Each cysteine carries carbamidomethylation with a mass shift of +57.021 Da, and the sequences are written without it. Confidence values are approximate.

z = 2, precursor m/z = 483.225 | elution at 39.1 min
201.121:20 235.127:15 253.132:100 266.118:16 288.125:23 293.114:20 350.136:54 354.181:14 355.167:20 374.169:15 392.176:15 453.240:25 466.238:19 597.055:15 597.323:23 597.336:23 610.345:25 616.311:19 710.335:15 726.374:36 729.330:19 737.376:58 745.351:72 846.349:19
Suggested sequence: GYEYVTPH (confidence 0.99)
Modified residues: none
Theoretical neutral mass: 964.4290 Da
Intensity explained: 45%
Bond coverage: 5 of 7
Termini: one end was not made by the enzyme
Residues the ladder does not order: G1-Y2, P7-H8
Peak annotations: 253.132 (y2), 293.114 (int YE), 350.136 (b3), 354.181 (y3), 453.240 (y4), 616.311 (y5), 745.351 (y6)

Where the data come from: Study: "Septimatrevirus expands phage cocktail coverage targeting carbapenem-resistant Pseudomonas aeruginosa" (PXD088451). The sample was digested using trypsin. The measurements were made on timsTOF HT.